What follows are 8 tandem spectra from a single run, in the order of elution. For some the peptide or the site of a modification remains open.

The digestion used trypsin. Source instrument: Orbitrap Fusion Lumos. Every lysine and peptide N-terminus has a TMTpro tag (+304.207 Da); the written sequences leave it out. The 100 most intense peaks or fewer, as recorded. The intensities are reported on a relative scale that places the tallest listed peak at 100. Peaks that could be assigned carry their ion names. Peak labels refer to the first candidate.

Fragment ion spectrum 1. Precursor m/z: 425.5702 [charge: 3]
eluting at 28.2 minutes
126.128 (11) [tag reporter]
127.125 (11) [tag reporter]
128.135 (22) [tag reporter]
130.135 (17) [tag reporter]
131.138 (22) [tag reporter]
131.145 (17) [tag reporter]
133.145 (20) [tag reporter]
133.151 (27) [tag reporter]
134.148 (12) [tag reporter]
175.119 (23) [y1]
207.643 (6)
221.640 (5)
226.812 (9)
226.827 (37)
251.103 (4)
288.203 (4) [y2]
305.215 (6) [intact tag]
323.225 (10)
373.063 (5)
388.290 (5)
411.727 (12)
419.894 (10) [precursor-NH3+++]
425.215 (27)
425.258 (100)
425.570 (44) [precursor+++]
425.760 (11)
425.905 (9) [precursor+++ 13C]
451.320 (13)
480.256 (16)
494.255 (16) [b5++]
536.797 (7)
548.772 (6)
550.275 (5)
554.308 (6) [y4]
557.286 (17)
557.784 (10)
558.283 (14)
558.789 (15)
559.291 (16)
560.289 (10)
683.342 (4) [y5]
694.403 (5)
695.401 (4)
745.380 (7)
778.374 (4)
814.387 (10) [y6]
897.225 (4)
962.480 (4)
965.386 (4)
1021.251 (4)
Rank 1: RMEEHLR
Reliability: 90%
Alternatives: -

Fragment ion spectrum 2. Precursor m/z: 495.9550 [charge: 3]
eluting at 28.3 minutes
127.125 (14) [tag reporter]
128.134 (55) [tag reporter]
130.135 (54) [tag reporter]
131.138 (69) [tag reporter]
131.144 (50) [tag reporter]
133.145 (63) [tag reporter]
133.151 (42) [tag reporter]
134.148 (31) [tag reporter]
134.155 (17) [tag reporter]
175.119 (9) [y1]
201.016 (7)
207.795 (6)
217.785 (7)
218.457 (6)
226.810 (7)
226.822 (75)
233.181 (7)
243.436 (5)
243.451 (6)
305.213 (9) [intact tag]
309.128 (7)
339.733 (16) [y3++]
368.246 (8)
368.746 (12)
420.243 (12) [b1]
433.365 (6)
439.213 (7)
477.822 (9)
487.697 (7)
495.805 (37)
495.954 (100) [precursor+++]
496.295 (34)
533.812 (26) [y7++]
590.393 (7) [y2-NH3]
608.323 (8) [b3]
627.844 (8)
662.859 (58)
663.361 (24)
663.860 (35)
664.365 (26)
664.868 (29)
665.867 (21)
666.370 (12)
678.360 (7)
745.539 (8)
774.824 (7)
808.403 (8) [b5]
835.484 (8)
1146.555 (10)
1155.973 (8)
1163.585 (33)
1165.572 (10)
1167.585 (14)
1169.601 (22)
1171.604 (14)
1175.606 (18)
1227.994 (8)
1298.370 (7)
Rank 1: DTSAEAKR
Reliability: 50%
Alternatives: -

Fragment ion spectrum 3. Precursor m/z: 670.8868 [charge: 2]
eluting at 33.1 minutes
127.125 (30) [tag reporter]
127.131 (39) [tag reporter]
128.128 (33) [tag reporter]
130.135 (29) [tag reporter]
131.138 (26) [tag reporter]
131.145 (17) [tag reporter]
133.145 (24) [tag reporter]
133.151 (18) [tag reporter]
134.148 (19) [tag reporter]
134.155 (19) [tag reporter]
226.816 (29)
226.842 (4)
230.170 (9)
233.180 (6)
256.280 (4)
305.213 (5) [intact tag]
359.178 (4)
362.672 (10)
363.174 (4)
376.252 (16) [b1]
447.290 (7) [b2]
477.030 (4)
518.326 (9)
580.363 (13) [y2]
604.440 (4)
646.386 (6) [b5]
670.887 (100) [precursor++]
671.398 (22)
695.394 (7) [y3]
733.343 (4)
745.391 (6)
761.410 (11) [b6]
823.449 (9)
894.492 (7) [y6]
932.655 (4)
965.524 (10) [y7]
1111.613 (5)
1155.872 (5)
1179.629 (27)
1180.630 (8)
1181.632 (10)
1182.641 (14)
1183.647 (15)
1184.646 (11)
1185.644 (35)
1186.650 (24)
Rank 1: AAGAADEK
Reliability: 20%
Alternatives: AAGADAEK, 10%
Two adjacent residues could be the other way round.

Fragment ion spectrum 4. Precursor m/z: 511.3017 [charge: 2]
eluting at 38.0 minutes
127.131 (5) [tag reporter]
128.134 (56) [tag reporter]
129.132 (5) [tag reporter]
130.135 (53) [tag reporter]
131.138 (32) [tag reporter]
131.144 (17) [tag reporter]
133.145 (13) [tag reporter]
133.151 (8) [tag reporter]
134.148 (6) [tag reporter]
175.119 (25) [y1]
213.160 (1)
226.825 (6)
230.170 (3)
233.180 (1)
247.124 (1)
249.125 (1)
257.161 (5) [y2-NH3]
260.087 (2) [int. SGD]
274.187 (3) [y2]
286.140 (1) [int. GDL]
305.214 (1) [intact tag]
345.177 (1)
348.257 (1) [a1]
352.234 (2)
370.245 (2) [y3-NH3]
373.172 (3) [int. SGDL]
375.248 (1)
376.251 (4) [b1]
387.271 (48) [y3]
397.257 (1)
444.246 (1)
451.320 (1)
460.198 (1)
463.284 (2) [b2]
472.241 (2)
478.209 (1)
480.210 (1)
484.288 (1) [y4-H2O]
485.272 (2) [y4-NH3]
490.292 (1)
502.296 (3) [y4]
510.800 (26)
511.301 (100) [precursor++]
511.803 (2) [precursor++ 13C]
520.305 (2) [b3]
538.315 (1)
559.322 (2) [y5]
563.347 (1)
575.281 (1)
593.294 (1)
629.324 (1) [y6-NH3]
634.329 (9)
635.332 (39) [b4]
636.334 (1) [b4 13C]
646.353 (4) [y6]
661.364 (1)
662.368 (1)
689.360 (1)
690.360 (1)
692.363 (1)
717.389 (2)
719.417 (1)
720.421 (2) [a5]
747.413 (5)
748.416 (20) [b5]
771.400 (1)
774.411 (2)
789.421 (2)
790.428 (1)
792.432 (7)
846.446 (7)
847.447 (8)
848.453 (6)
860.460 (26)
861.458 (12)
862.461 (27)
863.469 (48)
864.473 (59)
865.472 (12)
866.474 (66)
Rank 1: ASGDLVR
Reliability: 95%
Alternatives: -

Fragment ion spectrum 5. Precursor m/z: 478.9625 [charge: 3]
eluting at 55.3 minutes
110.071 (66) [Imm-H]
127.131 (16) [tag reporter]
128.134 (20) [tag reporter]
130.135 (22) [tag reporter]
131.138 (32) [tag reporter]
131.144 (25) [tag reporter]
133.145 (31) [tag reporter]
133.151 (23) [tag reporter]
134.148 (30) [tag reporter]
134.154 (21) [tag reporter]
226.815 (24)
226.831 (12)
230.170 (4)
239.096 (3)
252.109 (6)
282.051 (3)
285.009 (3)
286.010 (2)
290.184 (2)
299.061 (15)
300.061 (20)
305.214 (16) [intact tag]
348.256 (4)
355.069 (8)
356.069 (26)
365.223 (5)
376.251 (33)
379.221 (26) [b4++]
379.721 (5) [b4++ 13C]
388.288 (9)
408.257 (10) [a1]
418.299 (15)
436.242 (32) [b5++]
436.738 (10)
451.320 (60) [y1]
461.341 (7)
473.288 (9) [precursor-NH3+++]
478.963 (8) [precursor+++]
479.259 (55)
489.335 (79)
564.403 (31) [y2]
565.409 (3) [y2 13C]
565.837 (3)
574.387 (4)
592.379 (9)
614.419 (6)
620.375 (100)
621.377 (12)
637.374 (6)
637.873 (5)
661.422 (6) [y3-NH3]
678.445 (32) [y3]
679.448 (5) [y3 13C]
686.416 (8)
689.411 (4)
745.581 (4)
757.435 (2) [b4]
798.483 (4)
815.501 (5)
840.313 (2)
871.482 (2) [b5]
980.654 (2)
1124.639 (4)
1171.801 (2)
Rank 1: MHALNLK
Reliability: 30%
Alternatives: -

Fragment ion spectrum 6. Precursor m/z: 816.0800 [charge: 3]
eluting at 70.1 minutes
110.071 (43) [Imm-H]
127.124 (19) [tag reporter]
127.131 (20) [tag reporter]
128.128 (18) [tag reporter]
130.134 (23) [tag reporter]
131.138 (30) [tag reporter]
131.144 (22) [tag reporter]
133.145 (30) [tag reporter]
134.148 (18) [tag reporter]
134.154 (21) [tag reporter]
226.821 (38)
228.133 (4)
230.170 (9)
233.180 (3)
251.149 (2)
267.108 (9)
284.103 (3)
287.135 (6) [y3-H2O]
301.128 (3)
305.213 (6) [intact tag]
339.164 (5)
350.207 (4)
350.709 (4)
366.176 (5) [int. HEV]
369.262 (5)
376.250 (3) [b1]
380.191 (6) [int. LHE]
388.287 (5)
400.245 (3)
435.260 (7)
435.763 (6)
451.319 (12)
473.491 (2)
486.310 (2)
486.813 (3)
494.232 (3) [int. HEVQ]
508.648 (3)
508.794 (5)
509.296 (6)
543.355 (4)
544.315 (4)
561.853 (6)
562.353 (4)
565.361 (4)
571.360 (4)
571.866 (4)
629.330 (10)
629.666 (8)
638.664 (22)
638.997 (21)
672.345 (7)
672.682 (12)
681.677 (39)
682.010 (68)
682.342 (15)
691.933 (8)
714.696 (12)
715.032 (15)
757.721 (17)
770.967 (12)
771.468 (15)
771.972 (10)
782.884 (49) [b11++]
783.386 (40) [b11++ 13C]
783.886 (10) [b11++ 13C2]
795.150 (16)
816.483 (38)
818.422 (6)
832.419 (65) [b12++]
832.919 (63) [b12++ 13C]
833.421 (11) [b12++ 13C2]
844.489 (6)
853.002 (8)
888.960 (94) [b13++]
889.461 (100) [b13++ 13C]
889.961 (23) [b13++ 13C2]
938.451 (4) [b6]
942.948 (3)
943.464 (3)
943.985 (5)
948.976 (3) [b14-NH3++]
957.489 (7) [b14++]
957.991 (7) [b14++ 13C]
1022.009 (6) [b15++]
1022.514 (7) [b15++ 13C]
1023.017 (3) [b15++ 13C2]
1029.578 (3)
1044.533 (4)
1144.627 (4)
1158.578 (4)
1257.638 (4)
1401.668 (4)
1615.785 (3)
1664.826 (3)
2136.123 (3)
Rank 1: ANGEFDRLNNEVLHEVQAS
Reliability: 60%
Alternatives: -

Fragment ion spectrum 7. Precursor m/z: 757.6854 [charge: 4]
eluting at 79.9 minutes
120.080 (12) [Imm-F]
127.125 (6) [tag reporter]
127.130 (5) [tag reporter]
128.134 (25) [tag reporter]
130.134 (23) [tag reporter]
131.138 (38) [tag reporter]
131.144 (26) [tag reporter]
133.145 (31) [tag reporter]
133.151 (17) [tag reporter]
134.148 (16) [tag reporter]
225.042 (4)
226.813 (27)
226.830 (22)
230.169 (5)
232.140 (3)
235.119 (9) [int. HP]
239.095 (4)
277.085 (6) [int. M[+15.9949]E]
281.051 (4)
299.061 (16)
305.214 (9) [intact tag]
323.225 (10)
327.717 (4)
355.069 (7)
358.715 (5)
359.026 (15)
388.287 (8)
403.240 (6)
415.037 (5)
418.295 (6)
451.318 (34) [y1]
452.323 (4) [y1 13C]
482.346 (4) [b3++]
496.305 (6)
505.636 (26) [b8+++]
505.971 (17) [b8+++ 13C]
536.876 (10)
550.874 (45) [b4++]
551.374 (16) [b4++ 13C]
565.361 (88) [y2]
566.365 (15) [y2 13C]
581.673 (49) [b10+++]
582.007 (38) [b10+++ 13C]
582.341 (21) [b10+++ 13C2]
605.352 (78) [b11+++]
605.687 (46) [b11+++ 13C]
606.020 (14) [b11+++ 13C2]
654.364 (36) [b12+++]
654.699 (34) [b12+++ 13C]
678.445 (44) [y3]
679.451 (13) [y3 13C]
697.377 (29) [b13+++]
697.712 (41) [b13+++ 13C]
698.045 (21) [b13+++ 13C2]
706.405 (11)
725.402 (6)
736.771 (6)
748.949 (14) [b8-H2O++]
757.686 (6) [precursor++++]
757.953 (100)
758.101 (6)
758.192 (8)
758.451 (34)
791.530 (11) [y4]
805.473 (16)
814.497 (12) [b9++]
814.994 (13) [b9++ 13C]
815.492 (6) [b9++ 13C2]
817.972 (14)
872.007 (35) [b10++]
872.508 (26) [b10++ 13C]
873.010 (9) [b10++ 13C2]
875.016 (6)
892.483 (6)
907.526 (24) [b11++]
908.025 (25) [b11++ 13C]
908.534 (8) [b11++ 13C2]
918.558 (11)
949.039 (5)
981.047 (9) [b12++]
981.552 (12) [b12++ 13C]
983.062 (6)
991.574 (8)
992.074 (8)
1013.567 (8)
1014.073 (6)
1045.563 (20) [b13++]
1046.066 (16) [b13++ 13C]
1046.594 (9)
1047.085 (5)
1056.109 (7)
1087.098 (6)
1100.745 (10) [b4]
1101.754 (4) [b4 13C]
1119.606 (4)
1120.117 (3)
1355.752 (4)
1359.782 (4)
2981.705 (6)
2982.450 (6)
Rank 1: KIIHPMGEIDAM[+15.9949]EFLINK
Reliability: 98%
Alternatives: -

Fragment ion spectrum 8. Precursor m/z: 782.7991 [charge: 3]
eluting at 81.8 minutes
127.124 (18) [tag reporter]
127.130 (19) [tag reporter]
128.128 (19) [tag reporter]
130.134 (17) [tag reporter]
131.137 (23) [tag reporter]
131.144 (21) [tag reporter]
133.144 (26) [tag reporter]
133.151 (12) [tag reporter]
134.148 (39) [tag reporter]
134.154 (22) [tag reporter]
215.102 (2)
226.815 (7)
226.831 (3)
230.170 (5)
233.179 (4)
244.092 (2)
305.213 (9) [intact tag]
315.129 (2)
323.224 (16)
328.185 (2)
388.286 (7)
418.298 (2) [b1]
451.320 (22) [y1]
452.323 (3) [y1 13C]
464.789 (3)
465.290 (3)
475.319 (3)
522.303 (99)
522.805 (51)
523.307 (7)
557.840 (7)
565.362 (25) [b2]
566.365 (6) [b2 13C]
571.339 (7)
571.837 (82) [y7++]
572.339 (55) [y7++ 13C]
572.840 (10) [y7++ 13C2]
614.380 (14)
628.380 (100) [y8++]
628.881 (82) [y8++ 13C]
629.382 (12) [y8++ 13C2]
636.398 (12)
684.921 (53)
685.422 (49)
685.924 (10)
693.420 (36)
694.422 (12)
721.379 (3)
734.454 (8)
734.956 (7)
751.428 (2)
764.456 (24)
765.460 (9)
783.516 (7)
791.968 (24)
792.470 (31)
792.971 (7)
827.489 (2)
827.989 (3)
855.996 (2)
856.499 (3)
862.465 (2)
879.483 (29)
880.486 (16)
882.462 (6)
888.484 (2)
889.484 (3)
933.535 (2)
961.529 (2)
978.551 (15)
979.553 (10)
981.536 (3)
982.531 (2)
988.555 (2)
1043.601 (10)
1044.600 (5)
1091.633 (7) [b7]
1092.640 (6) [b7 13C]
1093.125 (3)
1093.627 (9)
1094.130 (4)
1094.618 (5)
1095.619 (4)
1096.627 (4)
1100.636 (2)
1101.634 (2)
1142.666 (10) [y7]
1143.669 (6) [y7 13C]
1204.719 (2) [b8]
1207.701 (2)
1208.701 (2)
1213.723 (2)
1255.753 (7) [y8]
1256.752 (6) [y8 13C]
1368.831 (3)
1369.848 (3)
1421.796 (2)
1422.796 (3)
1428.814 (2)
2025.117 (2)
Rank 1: LFLLENGIMYRLAGK
Reliability: 55%
Alternatives: -